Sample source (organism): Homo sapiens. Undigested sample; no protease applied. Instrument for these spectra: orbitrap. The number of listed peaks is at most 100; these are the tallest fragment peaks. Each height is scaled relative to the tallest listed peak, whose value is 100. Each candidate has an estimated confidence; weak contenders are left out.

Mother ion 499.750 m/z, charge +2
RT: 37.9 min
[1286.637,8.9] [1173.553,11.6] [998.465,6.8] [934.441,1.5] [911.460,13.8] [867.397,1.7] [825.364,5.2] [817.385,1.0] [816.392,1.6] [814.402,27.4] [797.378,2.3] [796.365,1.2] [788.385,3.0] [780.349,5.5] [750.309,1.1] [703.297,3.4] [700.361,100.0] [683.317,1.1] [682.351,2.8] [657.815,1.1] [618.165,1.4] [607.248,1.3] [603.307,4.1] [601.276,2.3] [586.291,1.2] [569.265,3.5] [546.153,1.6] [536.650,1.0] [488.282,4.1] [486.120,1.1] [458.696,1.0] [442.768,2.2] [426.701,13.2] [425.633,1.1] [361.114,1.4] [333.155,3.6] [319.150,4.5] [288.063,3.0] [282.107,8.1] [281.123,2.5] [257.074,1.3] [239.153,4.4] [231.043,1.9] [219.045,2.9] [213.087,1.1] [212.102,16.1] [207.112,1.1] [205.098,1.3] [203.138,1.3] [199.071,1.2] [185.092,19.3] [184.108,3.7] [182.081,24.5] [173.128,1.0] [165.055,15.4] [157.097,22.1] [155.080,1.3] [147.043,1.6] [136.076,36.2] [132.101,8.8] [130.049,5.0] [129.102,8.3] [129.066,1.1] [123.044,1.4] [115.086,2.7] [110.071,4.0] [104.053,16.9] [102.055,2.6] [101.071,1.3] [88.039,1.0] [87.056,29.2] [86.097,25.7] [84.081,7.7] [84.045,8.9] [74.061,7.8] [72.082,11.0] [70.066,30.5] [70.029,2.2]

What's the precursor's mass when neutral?
997.485 Da. Working: subtract the proton mass 1.00728 from the m/z, then multiply by 2.

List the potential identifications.
SPNPDREAI 0.99

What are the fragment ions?
  70.07 immonium P
  84.05 immonium E-H2O
  86.10 immonium L/I
  87.06 immonium N
  88.04 immonium D
  102.06 immonium E
  132.10 y_1
  157.10 a_2
  184.11 int PN-CO
  185.09 b_2
  203.14 y_2
  212.10 int PN
  213.09 int PD
  281.12 b_3-H2O
  282.11 b_3-NH3
  488.28 y_4
  569.27 int PDREA
  586.29 y_5-NH3
  603.31 y_5
  682.35 y_6-H2O
  700.36 y_6
  796.37 b_7
  797.38 y_7-NH3
  814.40 y_7
  867.40 b_8
  911.46 y_8

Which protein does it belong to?
Tetratricopeptide repeat protein 21B (TTC21B, Q7Z4L5), residues 84 to 92.

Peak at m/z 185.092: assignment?
The ion b_2 gives the peak at m/z 185.092; it corresponds to the first 2 residues (SP), charge 1+.